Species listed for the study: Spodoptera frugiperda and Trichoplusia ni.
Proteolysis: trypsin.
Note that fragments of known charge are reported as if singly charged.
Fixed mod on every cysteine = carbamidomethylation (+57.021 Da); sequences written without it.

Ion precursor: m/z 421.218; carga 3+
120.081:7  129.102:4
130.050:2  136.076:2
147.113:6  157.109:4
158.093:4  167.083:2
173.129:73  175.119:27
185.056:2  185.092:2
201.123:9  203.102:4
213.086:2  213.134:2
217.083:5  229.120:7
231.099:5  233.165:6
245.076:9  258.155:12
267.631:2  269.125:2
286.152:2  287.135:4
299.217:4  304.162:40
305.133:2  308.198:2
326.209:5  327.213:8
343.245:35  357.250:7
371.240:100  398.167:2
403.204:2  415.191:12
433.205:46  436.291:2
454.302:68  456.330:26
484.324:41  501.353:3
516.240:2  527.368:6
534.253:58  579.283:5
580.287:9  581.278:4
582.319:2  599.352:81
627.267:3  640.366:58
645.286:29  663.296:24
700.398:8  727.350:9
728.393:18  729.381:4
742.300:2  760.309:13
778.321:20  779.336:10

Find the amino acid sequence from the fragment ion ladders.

The precursor m/z of 421.218 at charge 3+ translates to a neutral mass of 1260.632 Da.

Take water plus a proton (19.018) as the start and read the y series from the C-terminus:
y1 175.119: +156.101 = R
y2 304.162: +129.043 = E
y3 433.205: +129.043 = E
y4 534.253: +101.048 = T
y5 663.296: +129.043 = E
y6 778.321: +115.025 = D
The last y ion falls 483.32 short of MH+, which corresponds to an unread stretch

The b ions, taken from the N-terminus, build up from a proton (1.007):
b2 258.155: +257.148 = tentatively E + K, or R + T, order unknown
b3 371.240: +113.085 = L/I
b4 484.324: +113.084 = L/I
b5 599.352: +115.028 = D
b6 728.393: +129.041 = E

Partial sequence: {257.148}LLDETEER. Each L may be isoleucine.

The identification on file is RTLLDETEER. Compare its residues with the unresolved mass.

257.148: RT, 257.149 by calculation
Its calculated mass is 1260.631 Da, and the precursor gives 1260.632.

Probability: 99%
Fragment ions:
- 175.119: y_1
- 304.162: y_2
- 433.205: y_3
- 534.253: y_4
- 267.631: y_4^2
- 663.296: y_5
- 778.321: y_6
- 258.155: b_2
- 371.240: b_3
- 484.324: b_4
- 599.352: b_5
- 728.393: b_6
- 157.109: y_1-H2O
- 158.093: y_1-NH3
- 286.152: y_2-H2O
- 287.135: y_2-NH3
- 415.191: y_3-H2O
- 516.240: y_4-H2O
- 645.286: y_5-H2O
- 760.309: y_6-H2O
- 343.245: a_3
- 456.330: a_4
- 700.398: a_6
- 201.123: LD-CO internal
- 203.102: ET-CO internal
- 213.086: ET-H2O internal
- 217.083: DE-CO internal
- 229.120: LD internal
- 231.099: ET internal
- 245.076: DE internal